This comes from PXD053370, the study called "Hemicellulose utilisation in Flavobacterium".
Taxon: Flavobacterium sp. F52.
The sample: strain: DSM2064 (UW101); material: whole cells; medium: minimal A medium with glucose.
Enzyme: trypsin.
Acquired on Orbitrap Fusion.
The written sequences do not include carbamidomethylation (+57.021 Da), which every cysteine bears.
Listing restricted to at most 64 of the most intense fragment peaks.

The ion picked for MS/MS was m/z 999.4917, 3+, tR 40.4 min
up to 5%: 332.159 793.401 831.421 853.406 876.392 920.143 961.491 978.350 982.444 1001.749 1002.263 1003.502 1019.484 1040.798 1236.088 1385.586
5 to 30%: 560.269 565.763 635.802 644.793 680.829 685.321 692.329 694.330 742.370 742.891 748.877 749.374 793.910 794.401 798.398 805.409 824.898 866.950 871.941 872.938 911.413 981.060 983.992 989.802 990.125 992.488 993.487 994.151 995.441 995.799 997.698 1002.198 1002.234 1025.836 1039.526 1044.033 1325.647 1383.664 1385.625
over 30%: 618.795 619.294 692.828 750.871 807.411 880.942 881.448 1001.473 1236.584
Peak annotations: y8 911.413; y11 +PDL 1236.584; y11++ 618.795; y12 +F 1383.664; y12++ 692.329; y13++ +I 748.877; y14++ +L 805.409; y25++ 1325.647; b11++ 565.763; b13++ +AS 644.793; b14++ +V 694.330; b15++ +L 750.871; b16++ +I 807.411; b17++ +F 880.942; b14-H2O++ 685.321; b16-H2O++ 798.398; b17-H2O++ 871.941; parent-H2O+++ 993.487; y11++ 13C 619.294; y12++ 13C 692.828; b17++ 13C 881.448
Top hit: SKMPDSEVAGQASVLIFPDLNTGNNTYK (90%)
Chemical formula: C130H206N34O45S
Theoretical neutral mass: 2995.4597 Da
Precursor error: -2.1 ppm
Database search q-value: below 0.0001
Residues the ladder does not order: S1-M3, P4-Q11, A12-S13, P18-L20, N21-K28